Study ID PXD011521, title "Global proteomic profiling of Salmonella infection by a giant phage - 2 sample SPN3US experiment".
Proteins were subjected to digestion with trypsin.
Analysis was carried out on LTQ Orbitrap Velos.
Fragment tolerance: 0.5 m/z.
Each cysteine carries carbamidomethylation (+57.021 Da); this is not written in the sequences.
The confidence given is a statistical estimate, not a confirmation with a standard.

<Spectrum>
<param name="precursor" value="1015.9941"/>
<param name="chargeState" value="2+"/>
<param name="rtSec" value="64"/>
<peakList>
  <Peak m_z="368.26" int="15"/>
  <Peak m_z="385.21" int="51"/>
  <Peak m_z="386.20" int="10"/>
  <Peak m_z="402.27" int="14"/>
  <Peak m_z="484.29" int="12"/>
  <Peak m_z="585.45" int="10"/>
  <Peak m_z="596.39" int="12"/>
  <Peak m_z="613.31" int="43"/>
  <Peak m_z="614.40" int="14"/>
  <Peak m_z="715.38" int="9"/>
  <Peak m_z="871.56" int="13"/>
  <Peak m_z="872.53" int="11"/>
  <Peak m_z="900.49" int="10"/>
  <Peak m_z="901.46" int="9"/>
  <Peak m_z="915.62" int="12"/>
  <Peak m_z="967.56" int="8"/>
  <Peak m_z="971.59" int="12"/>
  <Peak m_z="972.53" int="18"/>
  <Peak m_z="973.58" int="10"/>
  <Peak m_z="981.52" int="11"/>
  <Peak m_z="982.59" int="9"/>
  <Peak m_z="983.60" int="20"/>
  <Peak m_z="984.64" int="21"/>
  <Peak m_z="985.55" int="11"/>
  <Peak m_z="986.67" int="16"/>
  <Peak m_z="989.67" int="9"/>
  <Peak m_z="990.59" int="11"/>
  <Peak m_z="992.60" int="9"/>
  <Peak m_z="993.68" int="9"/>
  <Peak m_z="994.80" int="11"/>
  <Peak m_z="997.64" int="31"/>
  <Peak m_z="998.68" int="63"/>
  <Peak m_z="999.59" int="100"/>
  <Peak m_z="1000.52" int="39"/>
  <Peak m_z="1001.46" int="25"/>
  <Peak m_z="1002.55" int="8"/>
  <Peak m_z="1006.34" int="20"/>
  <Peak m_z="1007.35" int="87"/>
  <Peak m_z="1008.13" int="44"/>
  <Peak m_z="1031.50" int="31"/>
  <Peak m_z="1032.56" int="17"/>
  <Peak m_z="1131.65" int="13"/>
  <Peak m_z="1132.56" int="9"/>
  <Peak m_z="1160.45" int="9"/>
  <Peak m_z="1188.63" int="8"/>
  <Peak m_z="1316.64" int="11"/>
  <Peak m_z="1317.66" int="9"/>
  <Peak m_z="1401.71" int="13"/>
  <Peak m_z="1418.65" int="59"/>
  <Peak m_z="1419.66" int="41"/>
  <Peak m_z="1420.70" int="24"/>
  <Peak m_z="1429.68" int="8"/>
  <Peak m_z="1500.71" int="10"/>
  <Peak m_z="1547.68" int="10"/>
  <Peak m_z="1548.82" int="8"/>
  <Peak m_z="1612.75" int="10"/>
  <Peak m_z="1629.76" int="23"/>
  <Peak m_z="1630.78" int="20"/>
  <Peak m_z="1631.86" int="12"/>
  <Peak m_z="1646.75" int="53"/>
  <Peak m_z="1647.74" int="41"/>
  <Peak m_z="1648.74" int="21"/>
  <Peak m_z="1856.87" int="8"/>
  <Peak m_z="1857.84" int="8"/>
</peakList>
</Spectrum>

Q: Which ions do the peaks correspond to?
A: 402.27 (y3), 715.38 (y6), 900.49 (y8), 1031.50 (y9), 1418.65 (y13), 1547.68 (y14), 1646.75 (y15), 385.21 (b3), 484.29 (b4), 613.31 (b5), 871.56 (b8), 1188.63 (b11), 1316.64 (b12), 1429.68 (b13), 1500.71 (b14), 1629.76 (b15), 1856.87 (b17), 368.26 (b3-NH3), 596.39 (b5-NH3), 1612.75 (b15-NH3), 1160.45 (y10 or a11), 1401.71 (a13 or y13-NH3), 1007.35 (parent-H2O^2+), 386.20 (b3 isotope), 614.40 (b5 isotope), 1032.56 (y9 isotope), 1317.66 (b12 isotope), 1419.66 (y13 isotope), 1548.82 (y14 isotope), 1630.78 (b15 isotope), 1647.74 (y15 isotope)

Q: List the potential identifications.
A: RIDVEGSNEMGQLAENLR - very strong

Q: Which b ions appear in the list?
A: b3, b4, b5, b8, b11, b12, b13, b14, b15 and b17.